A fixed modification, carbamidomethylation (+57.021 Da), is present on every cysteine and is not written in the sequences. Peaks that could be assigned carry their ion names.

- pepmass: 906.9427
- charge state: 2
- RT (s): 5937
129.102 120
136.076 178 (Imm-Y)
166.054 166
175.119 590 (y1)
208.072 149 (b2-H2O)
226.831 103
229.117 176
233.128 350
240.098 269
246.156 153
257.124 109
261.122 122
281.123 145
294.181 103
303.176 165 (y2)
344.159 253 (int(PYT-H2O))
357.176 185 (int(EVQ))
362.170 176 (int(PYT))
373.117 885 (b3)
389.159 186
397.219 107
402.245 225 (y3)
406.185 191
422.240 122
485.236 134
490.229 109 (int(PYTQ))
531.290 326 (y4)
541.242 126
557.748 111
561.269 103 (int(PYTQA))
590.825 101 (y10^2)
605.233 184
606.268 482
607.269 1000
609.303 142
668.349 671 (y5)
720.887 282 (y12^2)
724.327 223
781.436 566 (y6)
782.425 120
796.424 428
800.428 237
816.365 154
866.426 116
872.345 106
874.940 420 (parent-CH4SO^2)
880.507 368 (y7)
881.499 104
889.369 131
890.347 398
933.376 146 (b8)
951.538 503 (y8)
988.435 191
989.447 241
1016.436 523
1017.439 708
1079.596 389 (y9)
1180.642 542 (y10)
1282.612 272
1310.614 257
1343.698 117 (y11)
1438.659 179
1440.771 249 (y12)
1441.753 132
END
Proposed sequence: [Gln->pyro-Glu]-QNM[Oxidation]PYTQAVIHEVQR, 99%
PTMs: cyclisation to pyroglutamate on the N-terminus and oxidation on M3
Calculated monoisotopic mass: 1811.8625 Da
Precursor mass error: +4.6 ppm
Explained intensity: 46%
Taxon: Caenorhabditis elegans

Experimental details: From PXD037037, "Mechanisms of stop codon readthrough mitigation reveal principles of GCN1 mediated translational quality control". The study covers Caenorhabditis elegans and Homo sapiens. The proteins underwent trypsin digestion. Which instrument and fragmentation? Q Exactive HF and HCD.